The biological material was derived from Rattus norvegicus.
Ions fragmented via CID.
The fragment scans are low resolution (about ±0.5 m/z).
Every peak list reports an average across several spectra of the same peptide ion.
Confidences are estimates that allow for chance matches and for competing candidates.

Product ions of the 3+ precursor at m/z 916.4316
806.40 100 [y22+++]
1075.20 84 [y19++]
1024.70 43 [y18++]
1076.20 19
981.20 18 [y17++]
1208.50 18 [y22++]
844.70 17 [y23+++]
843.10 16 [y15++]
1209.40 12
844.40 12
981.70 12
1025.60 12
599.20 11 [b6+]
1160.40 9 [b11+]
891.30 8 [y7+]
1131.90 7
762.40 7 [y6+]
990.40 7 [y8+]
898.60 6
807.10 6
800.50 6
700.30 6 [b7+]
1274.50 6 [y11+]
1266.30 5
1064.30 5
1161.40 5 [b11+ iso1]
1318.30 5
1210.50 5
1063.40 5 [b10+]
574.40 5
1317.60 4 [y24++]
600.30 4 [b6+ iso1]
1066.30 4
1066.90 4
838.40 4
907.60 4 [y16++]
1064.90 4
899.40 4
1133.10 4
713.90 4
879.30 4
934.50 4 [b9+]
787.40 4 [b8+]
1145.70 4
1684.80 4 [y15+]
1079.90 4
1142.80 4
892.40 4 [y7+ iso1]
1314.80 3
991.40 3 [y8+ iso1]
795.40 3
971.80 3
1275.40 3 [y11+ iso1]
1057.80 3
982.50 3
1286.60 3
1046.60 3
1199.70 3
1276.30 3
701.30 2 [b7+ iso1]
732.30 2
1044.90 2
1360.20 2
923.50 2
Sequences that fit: {"ICDPGLTSFEPEALGNLVEGMDFHR": 0.99}
PTMs: none | Elemental formula: C120H183N31O39S2 | Matched intensity: 67% | Backbone bonds with an ion: 13 of 24 | From protein: Calcium/calmodulin-dependent protein kinase type II subunit beta (Camk2b, P08413) | Species: Rattus norvegicus